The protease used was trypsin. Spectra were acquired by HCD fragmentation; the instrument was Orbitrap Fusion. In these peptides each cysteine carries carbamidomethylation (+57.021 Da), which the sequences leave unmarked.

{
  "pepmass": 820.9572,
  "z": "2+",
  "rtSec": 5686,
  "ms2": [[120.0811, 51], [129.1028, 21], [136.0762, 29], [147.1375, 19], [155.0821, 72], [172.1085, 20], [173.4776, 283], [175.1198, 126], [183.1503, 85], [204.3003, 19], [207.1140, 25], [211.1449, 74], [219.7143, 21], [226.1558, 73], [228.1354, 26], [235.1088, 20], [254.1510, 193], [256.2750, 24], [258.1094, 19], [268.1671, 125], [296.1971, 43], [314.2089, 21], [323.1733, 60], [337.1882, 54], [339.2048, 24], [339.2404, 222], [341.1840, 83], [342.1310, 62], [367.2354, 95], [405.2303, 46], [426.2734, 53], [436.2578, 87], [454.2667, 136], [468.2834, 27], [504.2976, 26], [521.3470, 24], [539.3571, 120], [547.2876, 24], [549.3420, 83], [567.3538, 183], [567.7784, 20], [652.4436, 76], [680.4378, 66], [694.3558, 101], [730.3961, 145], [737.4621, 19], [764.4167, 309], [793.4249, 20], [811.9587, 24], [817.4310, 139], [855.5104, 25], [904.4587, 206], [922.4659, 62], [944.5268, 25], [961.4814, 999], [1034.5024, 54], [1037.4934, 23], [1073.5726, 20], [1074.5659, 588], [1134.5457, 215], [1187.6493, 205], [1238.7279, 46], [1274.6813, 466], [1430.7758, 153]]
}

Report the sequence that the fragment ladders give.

With m/z 820.9572 and charge 2+, the precursor has a neutral mass of 1639.900 Da.

With water plus a proton (19.018) as the starting point, the y ladder from the C-terminus reads:
y1 175.1198: +156.1020 = R
y3 405.2303: +230.1105 = a gap that fits M + V (order open)
y4 504.2976: +99.0673 = V
y6 730.3961: +226.0985 = a gap that fits E + P (order open)
y7 817.4310: +87.0349 = S
y8 904.4587: +87.0277 = S
y9 961.4814: +57.0227 = G
y10 1074.5659: +113.0845 = L/I
y11 1187.6493: +113.0834 = L/I
y12 1274.6813: +87.0320 = S
y ion 1430.7758: +156.0945 = a gap that fits R, or G + V (order open)
The whole peptide (MH+) lies 210.13 above the last y ion, matching a gap that fits L/I + P (order open)

From a start of one proton (1.007), the b ions read from the N-terminal end:
b2 211.1449: +210.1376 = a gap that fits L/I + P (order open)
b3 268.1671: +57.0222 = G
b4 367.2354: +99.0683 = V
b5 454.2667: +87.0313 = S
b6 567.3538: +113.0871 = L/I
b7 680.4378: +113.0840 = L/I
b8 737.4621: +57.0243 = G

Combined: <210.1376>GVSLLGSS<226.0985>V<230.1105>R. These steps give only the mass of each gap. L is written for L/I.

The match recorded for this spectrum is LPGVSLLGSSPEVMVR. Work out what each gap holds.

Gap 210.1376 -> LP (210.137)
Gap 226.0985 -> PE (226.095)
Gap 230.1105 -> MV (230.109)
Peptide mass: 1639.897 Da (calculated).

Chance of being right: 99%
Peaks accounted for: PG internal 155.0821, y1 175.1198, a2 183.1503, b2 211.1449, PGV internal 254.1510, b3 268.1671, SLL-H2O internal 296.1971, SLL internal 314.2089, a4 339.2404, PGVS internal 341.1840, b4 367.2354, y3 405.2303, a5 426.2734, b5-H2O 436.2578, b5 454.2667, y4 504.2976, a6 539.3571, b6-H2O 549.3420, b6 567.3538, a7 652.4436, b7 680.4378, y6 730.3961, b8 737.4621, y15 2+ 764.4167, precursor-H2O 2+ 811.9587, y7 817.4310, y8 904.4587, y9 961.4814, y10 1074.5659, y11 1187.6493, y12 1274.6813, y14 1430.7758
Another precursor seems to contribute: LENGQVMSIVQEPDEVFTVGDR [z=3] - y5 547.2876, y6 694.3558, y7 793.4249, y8 922.4659, y9 1037.4934, y10 1134.5457